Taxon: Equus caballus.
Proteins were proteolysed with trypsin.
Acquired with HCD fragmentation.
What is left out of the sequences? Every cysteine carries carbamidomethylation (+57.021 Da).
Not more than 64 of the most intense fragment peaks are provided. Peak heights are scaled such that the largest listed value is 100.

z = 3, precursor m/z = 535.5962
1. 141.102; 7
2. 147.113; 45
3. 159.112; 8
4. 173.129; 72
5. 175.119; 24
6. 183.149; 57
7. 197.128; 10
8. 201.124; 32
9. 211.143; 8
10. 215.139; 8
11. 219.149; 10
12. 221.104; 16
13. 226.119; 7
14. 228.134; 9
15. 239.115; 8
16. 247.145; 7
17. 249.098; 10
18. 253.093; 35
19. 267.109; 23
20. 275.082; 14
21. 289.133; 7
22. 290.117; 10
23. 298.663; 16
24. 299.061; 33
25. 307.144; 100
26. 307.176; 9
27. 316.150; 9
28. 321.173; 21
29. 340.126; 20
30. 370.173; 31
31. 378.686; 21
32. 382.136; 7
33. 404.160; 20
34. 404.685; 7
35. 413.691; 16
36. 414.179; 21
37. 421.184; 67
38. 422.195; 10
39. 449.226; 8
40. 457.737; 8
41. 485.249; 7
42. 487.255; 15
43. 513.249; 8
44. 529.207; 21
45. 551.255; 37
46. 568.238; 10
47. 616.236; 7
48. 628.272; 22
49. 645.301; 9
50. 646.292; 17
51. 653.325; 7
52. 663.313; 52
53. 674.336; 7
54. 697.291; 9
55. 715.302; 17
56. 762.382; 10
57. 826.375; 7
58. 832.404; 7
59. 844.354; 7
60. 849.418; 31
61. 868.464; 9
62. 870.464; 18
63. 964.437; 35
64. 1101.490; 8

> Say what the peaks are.
y2 at 307.144; y3 at 421.184; y5 at 663.313; y1 at 147.113; y9++ at 551.255; int. HD at 253.093; y8 at 964.437; y7 at 849.418; b6-NH3++ at 370.173; int. EH at 267.109; b6++ at 378.686; int. FEHD at 529.207; b5++ at 321.173; int. FEH at 414.179; int. HDS at 340.126; y3-NH3 at 404.160; y5-NH3 at 646.292; b7-NH3++ at 413.691; b4-NH3 at 487.255; int. NC at 275.082; int. EH-H2O at 249.098; y2-NH3 at 290.117; y6 at 762.382; int. VF-CO at 219.149; int. LN at 228.134; y5-H2O at 645.301; int. SVE at 316.150; int. EH-CO at 239.115; y9 at 1101.490; int. VFEH at 513.249; b2-NH3 at 211.143; int. EHD at 382.136; int. VF at 247.145; y2-H2O at 289.133; b7-NH3 at 826.375

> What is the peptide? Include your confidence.
1. KVFEHDSVELNCK (0.99)